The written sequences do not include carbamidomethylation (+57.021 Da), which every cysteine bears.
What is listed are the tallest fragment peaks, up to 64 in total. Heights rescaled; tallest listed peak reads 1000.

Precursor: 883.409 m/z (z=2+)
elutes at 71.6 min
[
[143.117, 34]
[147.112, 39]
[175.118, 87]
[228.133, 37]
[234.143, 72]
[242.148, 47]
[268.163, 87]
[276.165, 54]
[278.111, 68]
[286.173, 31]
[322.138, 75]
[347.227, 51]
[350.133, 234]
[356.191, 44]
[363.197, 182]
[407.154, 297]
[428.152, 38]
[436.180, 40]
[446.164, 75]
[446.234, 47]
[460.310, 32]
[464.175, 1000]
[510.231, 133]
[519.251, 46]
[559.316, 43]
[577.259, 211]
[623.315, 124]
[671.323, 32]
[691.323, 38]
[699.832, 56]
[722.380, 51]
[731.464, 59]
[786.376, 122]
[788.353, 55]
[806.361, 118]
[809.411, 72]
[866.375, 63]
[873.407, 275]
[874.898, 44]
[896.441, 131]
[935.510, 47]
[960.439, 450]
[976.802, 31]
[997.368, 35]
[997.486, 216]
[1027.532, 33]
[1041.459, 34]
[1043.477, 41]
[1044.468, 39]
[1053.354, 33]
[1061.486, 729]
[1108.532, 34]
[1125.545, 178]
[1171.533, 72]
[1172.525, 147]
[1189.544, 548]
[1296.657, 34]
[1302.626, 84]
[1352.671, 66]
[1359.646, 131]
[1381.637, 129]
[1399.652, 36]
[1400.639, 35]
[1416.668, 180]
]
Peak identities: 175.118 is y1, 276.165 is y2, 363.197 is y3, 510.231 is y4, 623.315 is y5, 786.376 is y6, 873.407 is y7, 960.439 is y8, 1061.486 is y9, 1189.544 is y10, 1302.626 is y11, 1359.646 is y12, 1416.668 is y13, 350.133 is b3, 407.154 is b4, 464.175 is b5, 577.259 is b6, 806.361 is b8, 446.234 is y4-CH4SO, 559.316 is y5-CH4SO, 722.380 is y6-CH4SO, 809.411 is y7-CH4SO, 896.441 is y8-CH4SO, 997.486 is y9-CH4SO, 1043.477 is y9-H2O, 1044.468 is y9-NH3, 1125.545 is y10-CH4SO, 1171.533 is y10-H2O, 1172.525 is y10-NH3, 671.323 is y12-H2O++, 1352.671 is y13-CH4SO, 1399.652 is y13-NH3, 699.832 is y13-H2O++, 446.164 is b5-H2O, 788.353 is b8-H2O, 322.138 is a3, 436.180 is a5, 228.133 is internal GGL, 242.148 is internal LQ, 278.111 is internal YGG, 356.191 is internal GGLQ
Interpretation: [Formyl]-SAYGGLQTSSYLM[Oxidation]STR 0.90
Modifications: formylation on the N-terminus and oxidation on M13
Elemental formula: C74H116N20O28S
Calculated mass: 1764.7989 Da
Share of listed intensity explained: 86%
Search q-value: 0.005
Protein match: Neurofilament light polypeptide (NEFL, P07196)
Species: Homo sapiens
Neutral mass: 1764.803 Da
Order taken from the database: S1-Y3

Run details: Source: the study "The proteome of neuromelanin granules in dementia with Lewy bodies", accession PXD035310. The biological source of the sample is Homo sapiens. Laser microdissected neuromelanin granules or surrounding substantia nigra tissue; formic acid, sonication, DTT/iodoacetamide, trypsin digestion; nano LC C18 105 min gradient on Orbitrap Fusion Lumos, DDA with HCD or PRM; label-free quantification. Proteolysis: trypsin. How were the spectra acquired? On Orbitrap Fusion Lumos, using HCD.